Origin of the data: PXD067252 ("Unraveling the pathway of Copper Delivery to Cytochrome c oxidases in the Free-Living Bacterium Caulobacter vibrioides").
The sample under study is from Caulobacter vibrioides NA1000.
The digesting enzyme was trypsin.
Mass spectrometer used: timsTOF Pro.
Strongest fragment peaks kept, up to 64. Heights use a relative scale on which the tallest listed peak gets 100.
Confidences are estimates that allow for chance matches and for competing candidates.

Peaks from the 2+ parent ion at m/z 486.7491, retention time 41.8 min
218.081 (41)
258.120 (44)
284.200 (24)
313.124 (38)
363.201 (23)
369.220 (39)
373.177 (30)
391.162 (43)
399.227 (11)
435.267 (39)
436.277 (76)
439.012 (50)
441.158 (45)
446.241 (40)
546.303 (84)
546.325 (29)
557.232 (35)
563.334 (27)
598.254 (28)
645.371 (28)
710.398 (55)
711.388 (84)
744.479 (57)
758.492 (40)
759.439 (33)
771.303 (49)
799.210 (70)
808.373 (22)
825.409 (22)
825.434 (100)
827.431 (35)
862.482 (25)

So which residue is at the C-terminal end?
Arginine, written R.

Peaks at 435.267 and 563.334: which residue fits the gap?
Delta = 128.067; match: glutamine (Q) (residue mass 128.059).

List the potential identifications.
FDFQFLR
Confidence: 99%
Also possible: none found

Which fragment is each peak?
391.162 int. DFQ, 435.267 y3, 546.303 y4-NH3, 563.334 y4, 710.398 y5, 825.434 y6

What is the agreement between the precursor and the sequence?
By calculation the m/z is 486.7505, which means an error of -2.9 ppm.

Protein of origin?
Conserved hypothetical membrane protein (CCNA_03532, A0A0H3CDJ6), residues 400 to 406.

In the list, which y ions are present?
y3, y4, y5 and y6.